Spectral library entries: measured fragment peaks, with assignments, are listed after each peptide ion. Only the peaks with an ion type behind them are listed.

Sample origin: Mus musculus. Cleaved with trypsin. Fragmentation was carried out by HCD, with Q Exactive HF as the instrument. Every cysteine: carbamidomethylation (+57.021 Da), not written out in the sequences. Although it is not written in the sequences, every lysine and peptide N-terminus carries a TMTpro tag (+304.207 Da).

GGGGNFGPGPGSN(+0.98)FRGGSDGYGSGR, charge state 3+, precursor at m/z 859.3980
120.0811 14 immonium F
136.0757 8 immonium Y
155.0817 4 GP internal
158.0927 8 y1-17
175.1191 17 y1
215.1142 3 y2-17
304.1772 3 FR internal
305.2146 21 cleaved tag
357.1406 5 PGSN(+0.98) internal
359.1675 3 y4-17
362.2363 4 b1
376.1936 7 y4
419.2574 5 b2
476.2785 4 b3
511.2144 9 PGPGSN(+0.98) internal
533.3004 4 b4
534.7438 3 y11(2+)
539.2564 7 y5
578.2678 4 y6-18
579.2528 6 y6-17
596.2792 100 y6
599.2740 5 y12-18(2+)
608.2791 73 y12(2+)
647.3436 21 b5
693.2952 3 y7-18
766.4173 10 a6
786.3439 3 y16(2+)
794.4134 12 b6
851.4337 14 b7
855.3593 5 y9
894.3688 4 y10-18
912.3813 22 y10
1005.5070 5 b9
1197.5409 5 y12-18
1198.5271 10 y12-17
1215.5468 6 y12
1361.6351 4 b13
Confidence: 99%